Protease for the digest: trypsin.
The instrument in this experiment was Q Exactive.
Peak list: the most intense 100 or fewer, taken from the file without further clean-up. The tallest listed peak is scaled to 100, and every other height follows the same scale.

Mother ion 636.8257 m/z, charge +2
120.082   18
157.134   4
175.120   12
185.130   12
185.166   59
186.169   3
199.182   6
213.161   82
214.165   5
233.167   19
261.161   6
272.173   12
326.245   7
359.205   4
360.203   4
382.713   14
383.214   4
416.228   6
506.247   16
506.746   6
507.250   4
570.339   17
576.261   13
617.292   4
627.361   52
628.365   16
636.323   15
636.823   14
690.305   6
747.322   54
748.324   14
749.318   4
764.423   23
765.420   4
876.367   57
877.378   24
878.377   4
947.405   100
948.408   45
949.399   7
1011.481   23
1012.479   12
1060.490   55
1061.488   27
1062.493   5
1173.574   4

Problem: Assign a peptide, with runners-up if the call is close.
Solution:
#1 VLIAEGNC(cam)GSPR (99%)

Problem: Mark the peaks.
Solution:
157.134 → int. IA-28
175.120 → y1
185.130 → int. IA
185.166 → a2
186.169 → a2+i
213.161 → b2
214.165 → b2+i
272.173 → y2
326.245 → b3
359.205 → y3
416.228 → y4
576.261 → y5
636.823 → precursor^2
690.305 → y6
747.322 → y7
748.324 → y7+i
876.367 → y8
877.378 → y8+i
878.377 → y8+2i
947.405 → y9
948.408 → y9+i
1060.490 → y10
1061.488 → y10+i
1062.493 → y10+2i
1173.574 → y11

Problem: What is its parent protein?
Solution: Glucose-6-phosphate isomerase 1, chloroplastic (PGI1, Q8H103), residues 586 to 597; number of other genes with the same peptide: 2.